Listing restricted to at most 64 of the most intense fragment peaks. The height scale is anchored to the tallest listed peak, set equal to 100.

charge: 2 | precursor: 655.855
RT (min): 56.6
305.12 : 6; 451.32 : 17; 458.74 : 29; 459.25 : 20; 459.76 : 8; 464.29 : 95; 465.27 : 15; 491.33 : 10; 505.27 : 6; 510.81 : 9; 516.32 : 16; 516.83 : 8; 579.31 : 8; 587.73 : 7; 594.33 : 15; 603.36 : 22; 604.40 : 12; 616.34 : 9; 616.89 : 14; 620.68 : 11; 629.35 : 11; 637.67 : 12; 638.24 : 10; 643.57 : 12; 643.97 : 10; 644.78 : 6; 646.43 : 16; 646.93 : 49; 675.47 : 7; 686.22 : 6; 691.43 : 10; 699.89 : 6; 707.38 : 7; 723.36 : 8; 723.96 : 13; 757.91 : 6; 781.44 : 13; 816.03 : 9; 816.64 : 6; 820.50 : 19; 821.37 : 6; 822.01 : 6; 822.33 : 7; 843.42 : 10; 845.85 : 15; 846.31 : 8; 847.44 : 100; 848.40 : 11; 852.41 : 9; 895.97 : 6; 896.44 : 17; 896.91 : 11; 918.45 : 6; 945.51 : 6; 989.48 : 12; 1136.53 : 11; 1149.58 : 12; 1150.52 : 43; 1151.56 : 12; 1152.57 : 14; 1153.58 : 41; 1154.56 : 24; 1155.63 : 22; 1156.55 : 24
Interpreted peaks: y4 at 464.29, y5 at 579.31, y7 at 707.38, y8 at 820.50, b2 at 491.33, b4 at 675.47, b6 at 847.44, b7 at 918.45, b8 at 989.48, b9 at 1136.53, y2-17 at 305.12, precursor-18^2+ at 646.93, y4 iso1 at 465.27, y8 iso1 at 821.37, b6 iso1 at 848.40
Best candidate: [TMTpro]-GEIAGDAAFR
ID confidence: secure
Alternative assignments: none close
PTMs: a TMTpro tag on the N-terminus; Monoisotopic mass: 1309.6951 Da; Explained intensity: 36%; Bonds covered: 8 of 9; From protein: Putative serine/threonine protein kinase (KY5_5582c, A0A291QFM5); Location: 63-72; Observed mass: 1309.695 Da

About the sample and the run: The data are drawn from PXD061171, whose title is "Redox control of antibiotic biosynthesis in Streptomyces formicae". Species of origin: Streptomyces formicae. Sample conditions: material: whole-cell biomass; medium: SFM agar; time: 5 days growth. Digestion protease: trypsin. Data were collected with CID fragmentation on Orbitrap Eclipse. Fragment m/z values are accurate only to about 0.5.